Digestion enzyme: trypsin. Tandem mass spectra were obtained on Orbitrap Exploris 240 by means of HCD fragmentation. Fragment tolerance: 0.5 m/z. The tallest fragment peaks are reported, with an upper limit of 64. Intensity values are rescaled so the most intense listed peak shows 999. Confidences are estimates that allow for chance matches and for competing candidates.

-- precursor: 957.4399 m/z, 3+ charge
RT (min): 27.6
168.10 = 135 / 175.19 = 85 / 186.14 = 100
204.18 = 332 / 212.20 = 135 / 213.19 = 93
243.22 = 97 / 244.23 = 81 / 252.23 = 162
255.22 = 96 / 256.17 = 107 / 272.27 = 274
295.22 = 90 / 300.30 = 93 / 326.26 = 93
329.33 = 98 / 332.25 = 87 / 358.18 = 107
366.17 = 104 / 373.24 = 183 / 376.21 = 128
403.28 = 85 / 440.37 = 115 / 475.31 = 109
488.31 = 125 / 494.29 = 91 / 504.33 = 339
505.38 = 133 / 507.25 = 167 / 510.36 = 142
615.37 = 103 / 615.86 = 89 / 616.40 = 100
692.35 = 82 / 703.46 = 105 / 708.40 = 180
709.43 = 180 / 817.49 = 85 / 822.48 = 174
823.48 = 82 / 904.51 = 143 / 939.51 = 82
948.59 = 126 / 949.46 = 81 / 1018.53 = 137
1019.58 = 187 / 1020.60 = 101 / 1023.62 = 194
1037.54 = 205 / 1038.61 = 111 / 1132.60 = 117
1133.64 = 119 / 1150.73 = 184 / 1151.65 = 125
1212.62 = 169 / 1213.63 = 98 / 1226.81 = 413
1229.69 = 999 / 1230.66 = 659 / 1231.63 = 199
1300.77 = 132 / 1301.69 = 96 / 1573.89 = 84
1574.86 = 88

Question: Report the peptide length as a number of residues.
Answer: Peptide length = 27 residues.

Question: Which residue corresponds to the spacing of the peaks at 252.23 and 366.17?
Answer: The difference is 113.94, which corresponds to asparagine (N), residue mass 114.04.

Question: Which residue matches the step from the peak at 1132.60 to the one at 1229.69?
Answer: Difference 97.09, in line with proline (P) (residue mass 97.05).

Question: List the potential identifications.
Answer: NHNQSQLGSALFGDTAPNNSNSNETPR (prob. 0.99)

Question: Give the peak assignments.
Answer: 175.19 = y1, 252.23 = b2, 255.22 = y2-NH3, 272.27 = y2, 366.17 = b3, 373.24 = y3, 440.37 = b8++, 494.29 = b4, 615.37 = y11++, 616.40 = y5, 703.46 = y6, 817.49 = y7, 822.48 = b7, 823.48 = b7 13C, 904.51 = y8, 948.59 = b9-H2O, 1018.53 = y9, 1019.58 = b10-H2O, 1020.60 = b10-H2O 13C, 1037.54 = b10, 1038.61 = b10 13C, 1132.60 = y10, 1133.64 = b11-NH3, 1150.73 = b11, 1151.65 = b11 13C, 1212.62 = y11-NH3, 1213.63 = y11-NH3 13C, 1229.69 = y11, 1230.66 = y11 13C, 1300.77 = y12, 1301.69 = y12 13C, 1573.89 = y15, 1574.86 = y15 13C